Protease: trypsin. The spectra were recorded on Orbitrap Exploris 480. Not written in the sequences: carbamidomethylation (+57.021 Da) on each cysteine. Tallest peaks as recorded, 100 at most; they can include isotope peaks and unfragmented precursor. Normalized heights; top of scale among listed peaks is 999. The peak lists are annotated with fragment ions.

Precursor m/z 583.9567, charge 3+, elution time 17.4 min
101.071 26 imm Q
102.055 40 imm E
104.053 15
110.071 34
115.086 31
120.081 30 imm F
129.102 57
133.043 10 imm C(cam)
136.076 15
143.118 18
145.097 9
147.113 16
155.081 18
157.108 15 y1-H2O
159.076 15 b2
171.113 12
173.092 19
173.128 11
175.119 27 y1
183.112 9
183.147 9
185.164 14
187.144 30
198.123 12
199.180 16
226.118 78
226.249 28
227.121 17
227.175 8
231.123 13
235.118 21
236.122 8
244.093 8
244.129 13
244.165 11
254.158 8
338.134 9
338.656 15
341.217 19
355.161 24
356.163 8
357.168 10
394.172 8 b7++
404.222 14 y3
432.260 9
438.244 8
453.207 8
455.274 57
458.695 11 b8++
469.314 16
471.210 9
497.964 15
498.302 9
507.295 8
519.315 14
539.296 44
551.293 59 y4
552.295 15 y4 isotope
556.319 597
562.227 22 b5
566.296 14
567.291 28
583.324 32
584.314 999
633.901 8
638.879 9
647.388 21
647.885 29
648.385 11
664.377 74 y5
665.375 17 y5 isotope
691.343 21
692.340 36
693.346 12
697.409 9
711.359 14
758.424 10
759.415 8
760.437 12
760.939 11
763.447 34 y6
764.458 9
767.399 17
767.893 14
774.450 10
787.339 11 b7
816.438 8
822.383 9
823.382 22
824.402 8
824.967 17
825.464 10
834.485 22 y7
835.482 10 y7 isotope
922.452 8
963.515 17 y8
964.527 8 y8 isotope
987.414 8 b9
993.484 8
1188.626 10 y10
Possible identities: {"TGDKCPQEAVIFQTR": "confident, 99%"}
Formula: C74H120N22O25S
Calculated monoisotopic mass: 1748.8516 Da
Precursor error: -1.9 ppm
Bond coverage: 9 of 14
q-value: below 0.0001
Observed mass: 1748.848 Da
Order not fixed by the main ion series: T1-G2, D3-C5, P6-Q7, Q13-T14